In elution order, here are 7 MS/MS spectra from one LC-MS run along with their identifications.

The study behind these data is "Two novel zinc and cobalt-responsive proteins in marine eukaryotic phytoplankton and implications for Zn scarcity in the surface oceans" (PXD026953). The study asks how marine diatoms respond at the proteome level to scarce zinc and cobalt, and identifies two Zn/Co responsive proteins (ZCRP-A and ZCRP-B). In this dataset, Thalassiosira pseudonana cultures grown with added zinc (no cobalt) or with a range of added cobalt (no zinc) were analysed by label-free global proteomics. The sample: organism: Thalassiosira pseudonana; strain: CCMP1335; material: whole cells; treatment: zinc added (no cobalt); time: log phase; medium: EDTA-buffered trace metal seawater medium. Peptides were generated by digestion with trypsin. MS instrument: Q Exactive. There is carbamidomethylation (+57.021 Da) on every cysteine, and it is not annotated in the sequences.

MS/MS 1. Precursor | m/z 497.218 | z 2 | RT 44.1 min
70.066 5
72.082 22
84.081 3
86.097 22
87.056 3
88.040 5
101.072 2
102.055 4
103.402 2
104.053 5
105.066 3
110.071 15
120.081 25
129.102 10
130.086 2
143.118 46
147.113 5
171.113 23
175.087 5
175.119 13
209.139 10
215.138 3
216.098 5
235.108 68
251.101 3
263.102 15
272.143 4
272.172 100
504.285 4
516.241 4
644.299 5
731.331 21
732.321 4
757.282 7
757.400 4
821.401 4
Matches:
1. DFSQEDPR, probability 99%
Monoisotopic mass: 992.4199 Da; Explained intensity: 56%; Bonds covered: 5 of 7; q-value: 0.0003
Annotated peaks: 70.066 [Imm-P], 88.040 [a1], 101.072 [Imm-Q], 102.055 [Imm-E], 120.081 [Imm-F], 175.119 [y1], 216.098 [int. SQ], 235.108 [a2], 263.102 [b2], 272.172 [y2], 516.241 [y4], 644.299 [y5], 731.331 [y6]

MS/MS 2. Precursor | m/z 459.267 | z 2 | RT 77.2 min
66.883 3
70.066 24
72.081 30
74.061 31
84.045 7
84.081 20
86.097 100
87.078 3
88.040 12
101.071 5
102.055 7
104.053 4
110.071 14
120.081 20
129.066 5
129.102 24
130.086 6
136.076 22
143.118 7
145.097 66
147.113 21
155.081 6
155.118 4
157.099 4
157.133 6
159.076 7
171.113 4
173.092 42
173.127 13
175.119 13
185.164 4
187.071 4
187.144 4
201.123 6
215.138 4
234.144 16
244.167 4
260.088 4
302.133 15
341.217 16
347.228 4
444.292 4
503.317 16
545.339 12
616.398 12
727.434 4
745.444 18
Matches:
1. TAELGVLSK, probability 99%
Monoisotopic mass: 916.5229 Da; Explained intensity: 70%; Bonds covered: 6 of 8; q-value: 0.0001
Annotated peaks: 72.081 [Imm-V], 74.061 [a1], 84.045 [Imm-E-H2O], 84.081 [Imm-K-NH3], 86.097 [Imm-L/I], 102.055 [Imm-E], 129.102 [y1-H2O], 130.086 [y1-NH3], 143.118 [int. LG-CO], 145.097 [a2], 147.113 [y1], 155.081 [b2-H2O], 171.113 [int. LG], 173.092 [b2], 173.127 [int. LS-CO], 201.123 [int. LS], 215.138 [y4-NH3^2], 234.144 [y2], 302.133 [b3], 347.228 [y3], 503.317 [y5], 616.398 [y6], 727.434 [y7-H2O], 745.444 [y7]

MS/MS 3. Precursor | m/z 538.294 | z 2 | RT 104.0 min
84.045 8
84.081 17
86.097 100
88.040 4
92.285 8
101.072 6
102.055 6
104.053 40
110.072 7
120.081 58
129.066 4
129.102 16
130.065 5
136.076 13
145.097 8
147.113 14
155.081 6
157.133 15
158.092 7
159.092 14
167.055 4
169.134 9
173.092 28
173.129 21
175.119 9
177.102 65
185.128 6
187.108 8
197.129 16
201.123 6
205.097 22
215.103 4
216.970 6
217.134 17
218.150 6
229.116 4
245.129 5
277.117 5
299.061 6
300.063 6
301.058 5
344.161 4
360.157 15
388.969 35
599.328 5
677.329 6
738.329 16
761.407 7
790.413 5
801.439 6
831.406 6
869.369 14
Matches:
1. TAILGAMGVDK, probability 90%
Monoisotopic mass: 1074.5743 Da; Explained intensity: 33%; Bonds covered: 4 of 10; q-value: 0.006
Annotated peaks: 84.081 [Imm-K-NH3], 86.097 [Imm-L/I], 88.040 [Imm-D], 104.053 [Imm-M], 129.102 [y1-H2O], 145.097 [a2], 147.113 [y1], 155.081 [b2-H2O], 173.092 [b2], 677.329 [y7], 790.413 [y8]

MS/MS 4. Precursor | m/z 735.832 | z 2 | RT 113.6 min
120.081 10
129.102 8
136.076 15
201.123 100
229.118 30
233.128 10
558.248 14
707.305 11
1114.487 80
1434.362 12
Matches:
1. DLQPYFDECGVK, probability 90%
Monoisotopic mass: 1469.6497 Da; Explained intensity: 88%; Bonds covered: 3 of 11; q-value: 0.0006
Annotated peaks: 120.081 [Imm-F], 129.102 [y1-H2O], 136.076 [Imm-Y], 201.123 [a2], 229.118 [b2], 707.305 [y6], 1114.487 [y9]

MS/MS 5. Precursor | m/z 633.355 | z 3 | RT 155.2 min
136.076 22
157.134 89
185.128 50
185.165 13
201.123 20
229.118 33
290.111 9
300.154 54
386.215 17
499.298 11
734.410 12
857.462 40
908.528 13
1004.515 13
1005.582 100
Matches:
1. ALDLELTHPGPVGVLGPGR, probability 90%
Monoisotopic mass: 1897.0421 Da; Explained intensity: 89%; Bonds covered: 6 of 18; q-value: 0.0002
Annotated peaks: 157.134 [a2], 185.128 [b2], 201.123 [int. LD-CO], 229.118 [int. LD], 300.154 [b3], 386.215 [y4], 499.298 [y5], 734.410 [y15-H2O^2], 857.462 [y17^2], 908.528 [y10], 1005.582 [y11]

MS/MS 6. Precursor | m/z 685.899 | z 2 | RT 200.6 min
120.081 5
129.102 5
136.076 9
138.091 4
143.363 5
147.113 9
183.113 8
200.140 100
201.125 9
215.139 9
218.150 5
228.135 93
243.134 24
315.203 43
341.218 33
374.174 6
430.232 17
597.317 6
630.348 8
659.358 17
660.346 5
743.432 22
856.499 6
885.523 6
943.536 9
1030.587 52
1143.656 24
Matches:
1. NLISSLLTVDPAK, probability 99%
Monoisotopic mass: 1369.7817 Da; Explained intensity: 82%; Bonds covered: 10 of 12; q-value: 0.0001
Annotated peaks: 129.102 [y1-H2O], 147.113 [y1], 200.140 [a2], 201.125 [y2-NH3], 215.139 [int. LT], 218.150 [y2], 228.135 [b2], 315.203 [y3], 341.218 [b3], 430.232 [y4], 630.348 [y6], 743.432 [y7], 856.499 [y8], 943.536 [y9], 1030.587 [y10], 1143.656 [y11]

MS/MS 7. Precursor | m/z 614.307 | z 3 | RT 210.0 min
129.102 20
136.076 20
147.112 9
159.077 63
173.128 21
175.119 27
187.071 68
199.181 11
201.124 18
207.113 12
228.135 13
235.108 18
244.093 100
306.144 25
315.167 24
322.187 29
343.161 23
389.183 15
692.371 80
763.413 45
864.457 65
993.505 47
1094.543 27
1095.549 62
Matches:
1. DAGVAYAVTETAEQLFR, probability 99%
Monoisotopic mass: 1839.9003 Da; Explained intensity: 86%; Bonds covered: 10 of 16; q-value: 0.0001
Annotated peaks: 136.076 [Imm-Y], 159.077 [a2], 173.128 [int. VT-CO], 175.119 [y1], 187.071 [b2], 201.124 [int. VT], 207.113 [int. AY-CO], 228.135 [int. AGV], 235.108 [int. AY], 244.093 [b3], 306.144 [int. AYA], 315.167 [a4], 322.187 [y2], 343.161 [b4], 692.371 [y5], 763.413 [y6], 864.457 [y7], 993.505 [y8], 1094.543 [y9]